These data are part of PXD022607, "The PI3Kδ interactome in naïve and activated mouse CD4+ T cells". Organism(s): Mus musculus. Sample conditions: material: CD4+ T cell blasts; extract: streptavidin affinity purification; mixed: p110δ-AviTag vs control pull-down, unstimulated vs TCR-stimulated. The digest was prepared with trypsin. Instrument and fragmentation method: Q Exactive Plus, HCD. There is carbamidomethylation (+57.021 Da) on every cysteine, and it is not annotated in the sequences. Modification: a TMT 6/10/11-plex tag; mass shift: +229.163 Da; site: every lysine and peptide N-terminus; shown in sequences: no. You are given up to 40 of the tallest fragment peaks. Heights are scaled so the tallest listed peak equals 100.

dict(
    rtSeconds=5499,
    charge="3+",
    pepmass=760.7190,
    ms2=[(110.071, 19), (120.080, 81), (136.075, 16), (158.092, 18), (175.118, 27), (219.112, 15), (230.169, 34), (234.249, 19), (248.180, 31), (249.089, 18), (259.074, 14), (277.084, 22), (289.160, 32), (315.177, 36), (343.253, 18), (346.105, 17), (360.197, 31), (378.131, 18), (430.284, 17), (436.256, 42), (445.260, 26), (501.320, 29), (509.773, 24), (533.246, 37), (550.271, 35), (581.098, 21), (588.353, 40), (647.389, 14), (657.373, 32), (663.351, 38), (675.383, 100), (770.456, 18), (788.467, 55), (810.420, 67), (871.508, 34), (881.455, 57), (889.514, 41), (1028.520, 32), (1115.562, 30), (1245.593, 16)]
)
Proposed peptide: LSASSLTM[Oxidation]ESFAFLW[Trp->Kynurenin]AGGR (prob. 90%)
Formula: C99[13C]4H159N24[15N]O31S | Precursor error: -4.7 ppm | Matched intensity: 79% | Bonds covered: 16 of 18 | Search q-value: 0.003 | Protein match: Heterogeneous nuclear ribonucleoprotein U (Hnrnpu, Q8VEK3) | Measured neutral mass: 2279.135 Da | Order not shown by the fragments: M8-E9
Peak labels:
* 120.08 = imm(F)
* 158.09 = y(1)-NH3+
* 175.12 = y(1)+
* 219.11 = internal FA
* 230.17 = cleaved tag
* 249.09 = internal TM[Oxidation]
* 259.07 = internal M[Oxidation]E-H2O
* 277.08 = internal M[Oxidation]E
* 289.16 = y(3)+
* 343.25 = b(1)+
* 360.20 = y(4)+
* 378.13 = internal TM[Oxidation]E
* 430.28 = b(2)+
* 501.32 = b(3)+
* 533.25 = y(5)-NH3+
* 550.27 = y(5)+
* 588.35 = b(4)+
* 647.39 = a(5)+
* 657.37 = b(5)-H2O+
* 663.35 = y(6)+
* 675.38 = b(5)+
* 770.46 = b(6)-H2O+
* 788.47 = b(6)+
* 810.42 = y(7)+
* 871.51 = b(7)-H2O+
* 881.46 = y(8)+
* 889.51 = b(7)+
* 1028.52 = y(9)+
* 1115.56 = y(10)+